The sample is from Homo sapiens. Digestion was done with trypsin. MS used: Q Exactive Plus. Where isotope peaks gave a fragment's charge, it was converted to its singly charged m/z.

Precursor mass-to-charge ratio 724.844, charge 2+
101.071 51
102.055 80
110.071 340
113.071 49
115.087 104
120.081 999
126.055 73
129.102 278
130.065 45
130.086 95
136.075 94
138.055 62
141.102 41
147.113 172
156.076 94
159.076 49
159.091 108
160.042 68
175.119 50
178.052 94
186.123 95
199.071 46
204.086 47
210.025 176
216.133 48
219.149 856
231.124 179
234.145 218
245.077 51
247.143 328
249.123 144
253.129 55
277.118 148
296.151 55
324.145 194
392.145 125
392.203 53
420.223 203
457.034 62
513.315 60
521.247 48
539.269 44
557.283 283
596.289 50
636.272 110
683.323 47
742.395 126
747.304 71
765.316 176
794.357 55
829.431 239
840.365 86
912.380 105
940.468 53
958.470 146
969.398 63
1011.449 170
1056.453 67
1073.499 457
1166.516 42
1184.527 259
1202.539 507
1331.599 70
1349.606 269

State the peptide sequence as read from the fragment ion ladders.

The precursor has m/z 724.844 and charge 2+, which gives a neutral mass of 1447.673 Da.

y series, read from the C-terminus, beginning at water plus a proton (19.018):
y1 147.113: +128.095 = K
y2 234.145: +87.032 = S
y3 420.223: +186.078 = W
y4 557.283: +137.060 = H
y6 742.395: +185.112 = a mass that would fit G + K
y7 829.431: +87.036 = S
y8 958.470: +129.039 = E
y9 1073.499: +115.029 = D
y10 1202.539: +129.040 = E
y11 1349.606: +147.067 = F
Going from the last y ion to the whole peptide (MH+): 99.07 = V

These steps get as far as VFEDES{185.112}HWSK, leaving the gaps open.

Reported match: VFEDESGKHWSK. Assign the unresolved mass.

185.112 = GK (calculated 185.116)
Its calculated mass is 1447.673 Da, and the precursor gives 1447.673.

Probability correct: 99%
Peak labels:
102.055,imm(E)
110.071,imm(H)
120.081,imm(F)
129.102,y1-H2O
130.086,y1-NH3
147.113,y1
159.091,imm(W)
186.123,GK internal
216.133,y2-H2O
219.149,a2
234.145,y2
245.077,ED internal
247.143,b2
249.123,FE-CO internal
277.118,FE internal
296.151,HW-CO internal
324.145,HW internal
392.145,FED internal
420.223,y3
539.269,y4-H2O
557.283,y4
742.395,y6
829.431,y7
940.468,y8-H2O
958.470,y8
1011.449,b9-H2O
1073.499,y9
1184.527,y10-H2O
1202.539,y10
1331.599,y11-H2O
1349.606,y11